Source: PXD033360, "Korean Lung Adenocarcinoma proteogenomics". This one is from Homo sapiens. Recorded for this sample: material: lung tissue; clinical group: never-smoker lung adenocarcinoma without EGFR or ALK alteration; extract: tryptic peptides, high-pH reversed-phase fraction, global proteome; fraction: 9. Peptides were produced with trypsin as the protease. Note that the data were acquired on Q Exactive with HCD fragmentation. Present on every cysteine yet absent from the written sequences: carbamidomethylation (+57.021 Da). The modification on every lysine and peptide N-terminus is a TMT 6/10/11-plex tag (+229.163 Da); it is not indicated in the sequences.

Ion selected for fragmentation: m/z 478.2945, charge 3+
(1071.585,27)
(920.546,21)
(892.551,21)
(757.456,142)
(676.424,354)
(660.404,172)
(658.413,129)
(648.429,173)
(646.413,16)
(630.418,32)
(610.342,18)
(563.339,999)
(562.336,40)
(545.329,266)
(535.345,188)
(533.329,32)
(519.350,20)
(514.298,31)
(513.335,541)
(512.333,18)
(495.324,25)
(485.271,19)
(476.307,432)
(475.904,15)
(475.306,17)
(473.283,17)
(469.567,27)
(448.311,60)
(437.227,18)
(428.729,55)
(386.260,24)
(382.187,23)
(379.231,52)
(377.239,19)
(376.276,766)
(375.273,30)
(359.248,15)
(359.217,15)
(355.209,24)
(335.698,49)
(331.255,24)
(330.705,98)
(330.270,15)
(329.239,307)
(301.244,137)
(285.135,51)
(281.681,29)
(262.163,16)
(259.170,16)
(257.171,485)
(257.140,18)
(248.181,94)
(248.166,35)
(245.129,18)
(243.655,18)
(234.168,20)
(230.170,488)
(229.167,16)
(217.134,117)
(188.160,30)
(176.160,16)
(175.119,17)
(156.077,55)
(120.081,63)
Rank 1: VFSIPFHK
Confidence in the match: confident, 99%
Modified residues: only the fixed ones; Calculated mass: 1431.8644 Da; Matched intensity: 87%; Bonds covered: 7 of 7; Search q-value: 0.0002; Protein: Integrin alpha-2 (ITGA2, P17301); Residues: 780-787; Protein's organism: Homo sapiens; Observed mass: 1431.862 Da; Order not shown by the fragments: none
Interpreted peaks: 563.339 b3+, 376.276 y1+, 513.335 y2+, 230.170 intact tag, 257.171 y2++, 476.307 b2+, 676.424 b4+, 329.239 b1+, 545.329 b3-H2O+, 535.345 a3+, 648.429 a4+, 660.404 y3+, 757.456 y4+, 301.244 a1+, 658.413 b4-H2O+, 217.134 int. PF-CO, 330.705 y3++, 120.081 F immonium, 448.311 a2+, 379.231 y4++, 285.135 int. FH, 495.324 y2-H2O+, 382.187 int. PFH, 892.551 a6+, 920.546 b6+, 245.129 int. PF, 257.140 int. FH-CO, 359.248 y1-NH3+